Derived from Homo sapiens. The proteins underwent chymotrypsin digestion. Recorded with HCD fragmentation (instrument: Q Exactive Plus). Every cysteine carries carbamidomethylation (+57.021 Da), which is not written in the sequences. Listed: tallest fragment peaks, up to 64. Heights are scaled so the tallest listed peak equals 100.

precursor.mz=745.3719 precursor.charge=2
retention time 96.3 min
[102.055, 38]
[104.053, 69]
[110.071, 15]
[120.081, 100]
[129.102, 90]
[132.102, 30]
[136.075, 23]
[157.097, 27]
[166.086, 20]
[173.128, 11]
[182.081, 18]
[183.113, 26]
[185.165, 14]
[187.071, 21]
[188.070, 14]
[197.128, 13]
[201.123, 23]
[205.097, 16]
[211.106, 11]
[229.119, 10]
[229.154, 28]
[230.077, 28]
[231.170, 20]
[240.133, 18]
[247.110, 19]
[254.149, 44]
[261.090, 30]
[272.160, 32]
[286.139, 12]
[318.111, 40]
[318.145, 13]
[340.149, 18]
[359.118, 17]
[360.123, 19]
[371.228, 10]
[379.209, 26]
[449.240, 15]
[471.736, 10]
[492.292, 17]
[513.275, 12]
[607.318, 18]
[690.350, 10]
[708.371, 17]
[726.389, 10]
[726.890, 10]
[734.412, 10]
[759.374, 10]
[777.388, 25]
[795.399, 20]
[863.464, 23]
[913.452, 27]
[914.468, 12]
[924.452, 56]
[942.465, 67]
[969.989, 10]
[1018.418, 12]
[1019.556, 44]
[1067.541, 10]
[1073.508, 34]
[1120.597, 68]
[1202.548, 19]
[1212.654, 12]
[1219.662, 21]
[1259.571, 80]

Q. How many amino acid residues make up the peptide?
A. The peptide is 13 residues long.

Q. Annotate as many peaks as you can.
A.
ion	m/z
y1 +L	132.102
y2 +V	231.170
b3 +IQH	379.209
b4 +L	492.292
b5 +D	607.318
b6 +T	708.371
b7 +S	795.399
b8 +F	942.465
b8 2+	471.736
b9 +M	1073.508
b10 +E	1202.548
b11 +G	1259.571
b6-H2O	690.350
b7-H2O	777.388
b8-H2O	924.452
a8	914.468
internal-EGV	286.139
internal-MEG	318.111
E immonium	102.055
M immonium	104.053
H immonium	110.071
F immonium	120.081

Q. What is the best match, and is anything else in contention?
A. IQHLDTSFMEGVL
ID confidence: near certain

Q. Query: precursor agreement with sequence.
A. m/z (calc) = 745.3714; error = +0.7 ppm.

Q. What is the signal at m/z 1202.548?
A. For m/z 1202.548, the assignment is b10: the first 10 residues (IQHLDTSFME), charge 1+.

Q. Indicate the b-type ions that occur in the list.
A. b3, b4, b5, b6, b7, b8, b9, b10 and b11.

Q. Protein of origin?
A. Rho GTPase-activating protein 39 (ARHGAP39, Q9C0H5), residues 1071 to 1083.